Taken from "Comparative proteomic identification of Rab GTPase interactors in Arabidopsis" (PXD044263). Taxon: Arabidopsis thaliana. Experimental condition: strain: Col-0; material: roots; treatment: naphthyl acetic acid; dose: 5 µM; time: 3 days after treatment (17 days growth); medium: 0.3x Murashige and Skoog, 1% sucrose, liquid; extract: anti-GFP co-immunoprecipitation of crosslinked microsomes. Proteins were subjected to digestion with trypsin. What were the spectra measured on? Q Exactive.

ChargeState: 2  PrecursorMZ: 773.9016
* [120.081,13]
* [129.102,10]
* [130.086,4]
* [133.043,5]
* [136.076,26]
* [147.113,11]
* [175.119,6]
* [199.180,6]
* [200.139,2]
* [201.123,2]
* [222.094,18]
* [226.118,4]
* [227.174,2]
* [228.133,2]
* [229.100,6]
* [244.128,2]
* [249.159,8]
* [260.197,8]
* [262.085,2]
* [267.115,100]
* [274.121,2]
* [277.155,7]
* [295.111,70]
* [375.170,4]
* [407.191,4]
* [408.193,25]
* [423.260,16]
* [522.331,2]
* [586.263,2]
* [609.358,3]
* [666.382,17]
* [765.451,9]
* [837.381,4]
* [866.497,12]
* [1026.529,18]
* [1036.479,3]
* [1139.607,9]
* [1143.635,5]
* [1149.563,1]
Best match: MYLLC[Carbamidomethyl]TVGSVYIK
ID confidence: very high, 99%
Mods: carbamidomethylation on C5; Molecular formula: C71H115N15O19S2; Bonds covered: 11 of 12; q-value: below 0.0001; Observed mass: 1545.789 Da; Stretches of unproven order: M1-Y2
Annotated peaks: 267.115 = a2+, 295.111 = b2+, 136.076 = immonium Y, 408.193 = b3+, 1026.529 = y9+, 666.382 = y6+, 423.260 = y3+, 866.497 = y8+, 147.113 = y1+, 129.102 = y1-H2O+, 765.451 = y7+, 1139.607 = y10+, 249.159 = int YL-CO, 260.197 = y2+, 277.155 = int YL, 199.180 = int LL-CO, 133.043 = immonium C(cam), 226.118 = int VGS-H2O, 130.086 = y1-NH3+, 375.170 = int LC[Carbamidomethyl]T, 407.191 = int GSVY, 609.358 = y5+, 522.331 = y4+, 227.174 = int LL, 244.128 = int VGS, 274.121 = int LC[Carbamidomethyl], 262.085 = int C[Carbamidomethyl]T, 201.123 = int TV